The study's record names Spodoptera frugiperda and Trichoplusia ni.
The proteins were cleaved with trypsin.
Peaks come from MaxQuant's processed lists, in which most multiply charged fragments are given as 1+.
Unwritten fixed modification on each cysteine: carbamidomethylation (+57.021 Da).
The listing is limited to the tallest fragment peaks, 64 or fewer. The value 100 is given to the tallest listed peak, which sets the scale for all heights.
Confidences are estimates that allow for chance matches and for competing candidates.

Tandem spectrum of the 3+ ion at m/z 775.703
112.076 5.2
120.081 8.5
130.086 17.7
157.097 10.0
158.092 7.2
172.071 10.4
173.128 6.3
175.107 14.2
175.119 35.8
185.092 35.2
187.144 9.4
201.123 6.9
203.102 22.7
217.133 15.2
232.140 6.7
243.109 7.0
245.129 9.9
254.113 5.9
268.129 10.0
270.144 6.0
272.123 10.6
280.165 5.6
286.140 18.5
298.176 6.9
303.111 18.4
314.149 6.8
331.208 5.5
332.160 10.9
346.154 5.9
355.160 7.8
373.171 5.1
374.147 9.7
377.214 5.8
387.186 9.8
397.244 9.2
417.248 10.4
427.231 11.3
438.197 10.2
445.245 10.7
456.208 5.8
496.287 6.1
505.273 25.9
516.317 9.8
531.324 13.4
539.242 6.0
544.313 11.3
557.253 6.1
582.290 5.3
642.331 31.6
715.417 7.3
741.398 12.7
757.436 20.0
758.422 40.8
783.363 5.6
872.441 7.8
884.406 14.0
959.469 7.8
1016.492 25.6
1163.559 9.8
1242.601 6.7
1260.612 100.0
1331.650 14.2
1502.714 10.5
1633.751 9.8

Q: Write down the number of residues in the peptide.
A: Residue count: 23.

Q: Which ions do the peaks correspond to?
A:
- 175.119: y1 +R
- 377.214: y3 +TT
- 505.273: y5 +GA
- 642.331: y6 +H
- 741.398: y7 +V
- 872.441: y8 +M
- 959.469: y9 +S
- 1016.492: y10 +G
- 1163.559: y11 +F
- 582.290: y11 2+
- 1260.612: y12 +P
- 1331.650: y13 +A
- 1502.714: y15 +GN
- 1633.751: y16 +M
- 203.102: b2 +TT
- 158.092: y1-NH3
- 1242.601: y12-H2O
- 185.092: b2-H2O
- 286.140: b3-H2O
- 387.186: b4-H2O
- 175.107: a2
- 172.071: int. GN
- 173.128: int. TV-CO
- 201.123: int. TV
- 217.133: int. PF-CO
- 243.109: int. GNA
- 245.129: int. PF
- 303.111: int. MGN
- 374.147: int. MGNA
- 120.081: imm(F)

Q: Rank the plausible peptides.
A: TTTTSTVMGNAPFGSMVHGATTR [confident]

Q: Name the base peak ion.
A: The peak at m/z 1260.612 is y12: the last 12 residues (PFGSMVHGATTR), charge 1+.

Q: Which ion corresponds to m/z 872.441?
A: The peak at m/z 872.441 comes from y8, that is, the last 8 residues (MVHGATTR), charge 1+.